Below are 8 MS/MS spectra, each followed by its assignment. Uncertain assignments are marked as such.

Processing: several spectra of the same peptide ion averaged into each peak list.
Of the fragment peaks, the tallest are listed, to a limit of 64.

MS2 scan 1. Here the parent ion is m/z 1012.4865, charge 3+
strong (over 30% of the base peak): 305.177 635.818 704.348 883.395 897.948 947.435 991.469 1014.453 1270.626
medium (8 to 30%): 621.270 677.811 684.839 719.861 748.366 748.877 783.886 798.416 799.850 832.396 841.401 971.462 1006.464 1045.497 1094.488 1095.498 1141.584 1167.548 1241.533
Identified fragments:
305.177 y3
704.348 y7
832.396 y8
947.435 y9
1094.488 y10
1241.533 y11
621.270 y11++
677.811 y12++
883.395 y17++
798.416 b7
1141.584 b10
1270.626 b11
635.818 b11++
719.861 b13++
748.366 b14++
783.886 b15++
841.401 b16++
897.948 b17++
971.462 b18++
1006.464 precursor-H2O+++
748.877 b14++ isotope
1095.498 y10 isotope
Best hit: TIVRPC(+57.02)ALTEEPAGADLM(+15.99)FDQGDNITGK (90%)
Modifications: carbamidomethylation on C6 and oxidation on M18 | Molecular formula: C128H207N35O46S2

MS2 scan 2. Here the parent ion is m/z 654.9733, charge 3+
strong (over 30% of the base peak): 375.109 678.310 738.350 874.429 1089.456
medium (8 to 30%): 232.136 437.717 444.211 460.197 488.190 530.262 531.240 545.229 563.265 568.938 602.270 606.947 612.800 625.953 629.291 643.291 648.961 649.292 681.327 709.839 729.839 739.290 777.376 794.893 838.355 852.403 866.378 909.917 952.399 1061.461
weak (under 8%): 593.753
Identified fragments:
232.136 y2
444.211 y4
531.240 y5
678.310 y6
777.376 y7
874.429 y8
437.717 y8++
563.265 y10++
612.800 y11++
681.327 y12++
709.839 y13++
738.350 y14++
794.893 y15++
852.403 y16++
909.917 y17++
606.947 y17+++
625.953 y18+++
375.109 b4
488.190 b5
739.290 b8
838.355 b9
952.399 b10
1089.456 b11
593.753 b12++
643.291 b13++
866.378 b17++
729.839 y14-NH3++
460.197 a5
1061.461 a11
648.961 precursor-H2O+++
649.292 precursor-NH3+++
Best hit: SGDDLGGHVNHPVFSPDGR (99%)
Modifications: none | Molecular formula: C83H123N27O29

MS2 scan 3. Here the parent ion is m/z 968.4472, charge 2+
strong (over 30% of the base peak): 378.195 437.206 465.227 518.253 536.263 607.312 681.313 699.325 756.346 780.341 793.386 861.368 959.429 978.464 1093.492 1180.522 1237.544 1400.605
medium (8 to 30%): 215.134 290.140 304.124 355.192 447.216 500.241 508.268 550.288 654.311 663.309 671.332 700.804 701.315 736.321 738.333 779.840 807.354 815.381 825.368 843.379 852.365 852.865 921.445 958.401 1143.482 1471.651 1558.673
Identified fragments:
290.140 y2
437.206 y3
550.288 y4
607.312 y5
793.386 y6
921.445 y7
978.464 y8
1093.492 y9
1180.522 y10
1237.544 y11
1400.605 y12
700.804 y12++
1471.651 y13
736.321 y13++
1558.673 y14
779.840 y14++
861.368 y15++
215.134 b2
378.195 b3
465.227 b4
536.263 b5
699.325 b6
756.346 b7
843.379 b8
958.401 b9
1143.482 b11
852.365 y15-H2O++
852.865 y15-NH3++
447.216 b4-H2O
518.253 b5-H2O
681.313 b6-H2O
738.333 b7-H2O
825.368 b8-H2O
508.268 a5
671.332 a6
815.381 a8
959.429 precursor-H2O++
701.315 y12++ isotope
780.341 y14++ isotope
Best hit: TLYSAYGSN(+0.98)GQWGLFDR (99%)
Modifications: deamidation on N9 | Molecular formula: C88H122N22O28

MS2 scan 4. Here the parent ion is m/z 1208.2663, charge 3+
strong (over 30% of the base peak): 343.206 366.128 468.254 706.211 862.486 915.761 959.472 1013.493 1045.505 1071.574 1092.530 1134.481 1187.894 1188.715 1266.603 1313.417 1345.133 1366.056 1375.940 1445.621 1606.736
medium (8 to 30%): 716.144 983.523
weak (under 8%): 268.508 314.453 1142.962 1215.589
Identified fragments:
343.206 y3
1092.530 y11
1606.736 y16
1045.505 y20++
468.254 b4
959.472 b18++
1345.133 b26++
Best hit: RVPDPEPITTATASPQQQVGSQNQSAGAQTYAPAR (60%) / other (40%)

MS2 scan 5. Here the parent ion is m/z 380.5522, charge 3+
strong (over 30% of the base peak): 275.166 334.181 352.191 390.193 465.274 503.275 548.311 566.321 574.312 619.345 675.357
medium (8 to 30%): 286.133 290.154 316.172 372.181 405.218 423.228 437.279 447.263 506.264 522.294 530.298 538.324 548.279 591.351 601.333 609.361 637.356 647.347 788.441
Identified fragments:
275.166 y3
390.193 y4
503.275 y5
574.312 y6
675.357 y7
788.441 y8
352.191 b3
465.274 b4
566.321 b5
637.356 b6
372.181 y4-H2O
334.181 b3-H2O
447.263 b4-H2O
548.311 b5-H2O
619.345 b6-H2O
437.279 a4
538.324 a5
609.361 a6
286.133 internal-LDG
423.228 internal-HLTA
Best hit: TLHLTALDGAK (99%)
Modifications: none | Molecular formula: C50H86N14O16

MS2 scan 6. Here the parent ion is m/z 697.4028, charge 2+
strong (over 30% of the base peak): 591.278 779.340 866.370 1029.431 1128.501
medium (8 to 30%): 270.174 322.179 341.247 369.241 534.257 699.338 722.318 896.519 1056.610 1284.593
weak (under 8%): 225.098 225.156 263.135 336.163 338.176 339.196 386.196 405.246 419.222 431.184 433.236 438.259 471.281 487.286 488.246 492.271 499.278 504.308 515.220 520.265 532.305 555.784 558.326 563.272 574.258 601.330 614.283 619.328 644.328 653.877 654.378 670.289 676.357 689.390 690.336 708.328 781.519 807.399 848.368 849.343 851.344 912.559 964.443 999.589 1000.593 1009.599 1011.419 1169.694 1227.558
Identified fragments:
781.519 y7
912.559 y8
999.589 y9
1056.610 y10
1169.694 y11
653.877 y12++
225.098 b2
338.176 b3
670.289 b7
601.330 b12-H2O++
654.378 y12++ isotope
Best hit: SHIGSMGPIIIIR (90%)
Modifications: none | Molecular formula: C62H108N18O16S

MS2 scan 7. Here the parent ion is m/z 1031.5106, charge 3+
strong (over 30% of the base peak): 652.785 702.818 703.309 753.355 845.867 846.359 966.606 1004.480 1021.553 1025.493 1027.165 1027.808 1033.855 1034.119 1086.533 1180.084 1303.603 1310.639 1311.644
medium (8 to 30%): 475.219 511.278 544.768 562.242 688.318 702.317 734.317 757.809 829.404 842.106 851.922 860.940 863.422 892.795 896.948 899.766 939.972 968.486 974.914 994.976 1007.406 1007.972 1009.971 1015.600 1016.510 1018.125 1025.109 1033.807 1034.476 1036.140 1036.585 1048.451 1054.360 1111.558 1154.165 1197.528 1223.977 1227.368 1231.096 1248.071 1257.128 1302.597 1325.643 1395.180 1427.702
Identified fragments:
562.242 y4
734.317 y6
1086.533 y10
1302.597 y12
1310.639 y25++
1427.702 y27++
753.355 b14++
1180.084 b23++
1395.180 b27++
829.404 y7-H2O
1197.528 y11-H2O
994.976 b19-H2O++
1257.128 b25-H2O++
1025.493 precursor-H2O+++
Best hit: THSFPVLSDSSPLHLTASEPAALTAEEER (90%)
Modifications: none | Molecular formula: C134H210N36O48

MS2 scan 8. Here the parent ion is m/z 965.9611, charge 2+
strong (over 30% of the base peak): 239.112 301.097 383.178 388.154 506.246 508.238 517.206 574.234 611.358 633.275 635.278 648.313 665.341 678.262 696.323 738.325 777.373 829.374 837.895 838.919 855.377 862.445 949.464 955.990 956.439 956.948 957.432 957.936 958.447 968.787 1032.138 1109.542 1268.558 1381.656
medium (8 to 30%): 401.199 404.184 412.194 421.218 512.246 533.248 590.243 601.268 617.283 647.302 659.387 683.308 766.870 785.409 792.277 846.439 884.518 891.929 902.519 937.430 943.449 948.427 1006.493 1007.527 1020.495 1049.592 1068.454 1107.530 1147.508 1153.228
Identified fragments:
862.445 y7
949.464 y8
1020.495 y9
1107.530 y10
837.895 y14++
404.184 b3
829.374 y14-NH3++
239.112 b2-H2O
533.248 b4-H2O
647.302 b5-NH3
956.948 precursor-H2O++
957.432 precursor-NH3++
957.936 precursor-NH3++ isotope
958.447 precursor-NH3++ 2nd isotope
Best hit: QQFFLC(+57.02)SASLQDM(+15.99)IAR (90%)
Modifications: carbamidomethylation on C6 and oxidation on M13 | Molecular formula: C83H131N23O26S2

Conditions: The sample material stems from Zea mays. Fragmentation was carried out by CID.